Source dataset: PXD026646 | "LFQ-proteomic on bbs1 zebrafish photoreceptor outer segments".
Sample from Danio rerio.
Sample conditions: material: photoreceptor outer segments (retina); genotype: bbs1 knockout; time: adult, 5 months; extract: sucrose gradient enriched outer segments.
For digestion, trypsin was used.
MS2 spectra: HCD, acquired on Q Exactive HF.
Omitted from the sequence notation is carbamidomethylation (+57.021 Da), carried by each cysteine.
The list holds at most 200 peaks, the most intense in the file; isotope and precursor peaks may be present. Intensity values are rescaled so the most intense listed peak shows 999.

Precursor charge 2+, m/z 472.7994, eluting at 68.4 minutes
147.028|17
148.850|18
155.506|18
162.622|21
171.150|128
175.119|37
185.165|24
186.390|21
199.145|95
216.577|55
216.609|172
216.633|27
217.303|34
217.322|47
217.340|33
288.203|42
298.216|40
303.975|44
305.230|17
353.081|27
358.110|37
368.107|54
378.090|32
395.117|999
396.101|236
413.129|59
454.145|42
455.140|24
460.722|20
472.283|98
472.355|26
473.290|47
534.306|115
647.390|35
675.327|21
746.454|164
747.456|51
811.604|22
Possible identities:
#1 VVVIPYVR 0.98
Formula: C46H77N11O10 | Error: -1.3 ppm | Bonds covered: 4 of 7 | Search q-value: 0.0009 | Protein's organism: Danio rerio | Stretches of unproven order: P5-V7
Fragment ions: 746.454 = y6 | 171.150 = a2 | 534.306 = y4 | 199.145 = b2 | 747.456 = y6 M+1 | 298.216 = b3 | 175.119 = y1 | 647.390 = y5